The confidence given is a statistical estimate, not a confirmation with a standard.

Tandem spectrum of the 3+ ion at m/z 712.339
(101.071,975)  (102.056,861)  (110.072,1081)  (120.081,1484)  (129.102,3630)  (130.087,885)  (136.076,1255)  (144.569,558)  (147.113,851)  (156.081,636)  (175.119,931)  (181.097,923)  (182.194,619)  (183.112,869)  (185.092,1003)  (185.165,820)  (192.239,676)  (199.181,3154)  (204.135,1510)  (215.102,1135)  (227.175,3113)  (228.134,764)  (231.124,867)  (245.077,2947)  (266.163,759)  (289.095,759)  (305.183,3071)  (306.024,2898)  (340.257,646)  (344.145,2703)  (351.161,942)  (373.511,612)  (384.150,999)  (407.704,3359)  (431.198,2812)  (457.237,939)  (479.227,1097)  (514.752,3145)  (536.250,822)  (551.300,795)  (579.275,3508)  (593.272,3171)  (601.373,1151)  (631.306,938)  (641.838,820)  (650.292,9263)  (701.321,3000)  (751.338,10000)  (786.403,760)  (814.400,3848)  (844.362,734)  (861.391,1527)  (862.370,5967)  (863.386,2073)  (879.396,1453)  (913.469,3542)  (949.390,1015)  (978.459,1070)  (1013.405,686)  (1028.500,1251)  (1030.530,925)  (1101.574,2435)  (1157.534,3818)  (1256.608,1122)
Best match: KHGC(cam)AFLVDEVQTGGGC(pam)TGK
Estimated probability: 0.90
Modifications: carbamidomethylation on C4 and propionamide on C17 | Protein match: 4-aminobutyrate aminotransferase, mitochondrial (ABAT, P80404) | Species: Homo sapiens | Neutral mass: 2133.995 Da
Labelled peaks:
m/z 147.113: y1
m/z 204.135: y2
m/z 305.183: y3
m/z 479.227: y4
m/z 536.250: y5
m/z 593.272: y6
m/z 650.292: y7
m/z 751.338: y8
m/z 879.396: y9
m/z 978.459: y10
m/z 266.163: b2
m/z 701.321: b6
m/z 351.161: b6++
m/z 814.400: b7
m/z 407.704: b7++
m/z 913.469: b8
m/z 457.237: b8++
m/z 1028.500: b9
m/z 514.752: b9++
m/z 1157.534: b10
m/z 579.275: b10++
m/z 1256.608: b11
m/z 129.102: y1-H2O
m/z 130.087: y1-NH3
m/z 861.391: y9-H2O
m/z 862.370: y9-NH3
m/z 431.198: y9-H2O++
m/z 786.403: a7
m/z 215.102: int VD
m/z 228.134: int VQ
m/z 245.077: int DE
m/z 289.095: int GC(cam)A
m/z 344.145: int VDE
m/z 101.071: immonium Q
m/z 102.056: immonium E
m/z 110.072: immonium H
m/z 120.081: immonium F

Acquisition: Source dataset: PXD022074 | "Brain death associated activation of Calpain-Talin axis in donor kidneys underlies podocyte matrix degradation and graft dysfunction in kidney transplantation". Sample: Homo sapiens. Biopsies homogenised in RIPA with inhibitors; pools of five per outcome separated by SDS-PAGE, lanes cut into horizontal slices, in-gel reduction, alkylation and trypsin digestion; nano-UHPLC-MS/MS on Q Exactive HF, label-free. Sample conditions: run type: fraction series; material: kidney cortex biopsy, pooled; fraction: gel slice 13. Digestion: trypsin. Spectra were acquired on Q Exactive HF.